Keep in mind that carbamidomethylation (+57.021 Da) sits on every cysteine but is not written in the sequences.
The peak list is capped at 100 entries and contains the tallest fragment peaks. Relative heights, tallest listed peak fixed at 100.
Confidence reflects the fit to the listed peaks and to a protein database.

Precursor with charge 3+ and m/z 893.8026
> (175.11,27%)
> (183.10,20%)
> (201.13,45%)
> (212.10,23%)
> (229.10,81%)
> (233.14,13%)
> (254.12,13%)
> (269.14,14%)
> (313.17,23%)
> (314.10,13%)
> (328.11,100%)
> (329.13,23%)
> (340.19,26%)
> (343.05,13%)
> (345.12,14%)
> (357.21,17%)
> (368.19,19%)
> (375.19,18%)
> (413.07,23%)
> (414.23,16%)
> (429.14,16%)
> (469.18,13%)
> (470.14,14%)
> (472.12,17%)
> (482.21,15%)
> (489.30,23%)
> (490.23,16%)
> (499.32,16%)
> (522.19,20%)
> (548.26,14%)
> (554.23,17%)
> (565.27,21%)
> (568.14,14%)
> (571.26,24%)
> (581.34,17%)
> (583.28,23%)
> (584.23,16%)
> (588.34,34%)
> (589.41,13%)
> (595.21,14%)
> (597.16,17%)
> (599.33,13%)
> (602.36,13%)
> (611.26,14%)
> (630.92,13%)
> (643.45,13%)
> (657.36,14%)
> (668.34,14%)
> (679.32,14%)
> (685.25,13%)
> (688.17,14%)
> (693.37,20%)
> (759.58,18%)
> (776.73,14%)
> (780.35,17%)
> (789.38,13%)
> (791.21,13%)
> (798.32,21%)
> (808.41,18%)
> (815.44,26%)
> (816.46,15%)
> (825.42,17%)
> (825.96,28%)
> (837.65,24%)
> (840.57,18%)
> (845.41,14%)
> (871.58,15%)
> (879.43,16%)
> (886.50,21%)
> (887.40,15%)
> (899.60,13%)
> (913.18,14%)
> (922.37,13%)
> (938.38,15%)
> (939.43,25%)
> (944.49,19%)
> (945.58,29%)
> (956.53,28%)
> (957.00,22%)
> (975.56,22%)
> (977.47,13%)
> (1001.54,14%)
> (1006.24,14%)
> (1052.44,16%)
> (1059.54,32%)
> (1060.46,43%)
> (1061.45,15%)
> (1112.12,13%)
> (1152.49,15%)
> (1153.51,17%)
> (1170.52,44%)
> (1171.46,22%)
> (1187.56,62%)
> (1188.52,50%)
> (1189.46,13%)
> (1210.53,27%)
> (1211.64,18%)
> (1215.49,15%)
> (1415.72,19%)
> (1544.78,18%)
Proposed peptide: DLVIPNGVNTLENIQDENLVNSLR
Estimated confidence: very strong
Modified residues: none
Chemical formula: C114H191N33O41
Calculated mass: 2678.3875 Da
Cleavages seen: 12 of 23
Protein match: Glycosyl transferase, group 1 (Tery_2067, Q113L6)
Location: 179-202
Measured neutral mass: 2678.386 Da
Fragment annotation: 175.11 (y1), 201.13 (a2), 229.10 (b2), 328.11 (b3), 357.21 (y3-H2O), 375.19 (y3), 489.30 (y4), 588.34 (y5), 589.41 (y5 iso1), 808.41 (b8), 815.44 (y7), 816.46 (y7 iso1), 879.43 (y15 2+), 944.49 (y8), 1059.54 (y9), 1170.52 (y10-NH3), 1171.46 (y10-NH3 iso1), 1187.56 (y10), 1188.52 (y10 iso1)

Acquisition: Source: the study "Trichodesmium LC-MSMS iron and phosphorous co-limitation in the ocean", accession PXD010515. Origin (species): Trichodesmium erythraeum IMS101. Experimental condition: strain: IMS101. Digestion was done with trypsin. Tandem mass spectra were obtained on Orbitrap Fusion. MS2 resolution: low (0.5 m/z tolerance).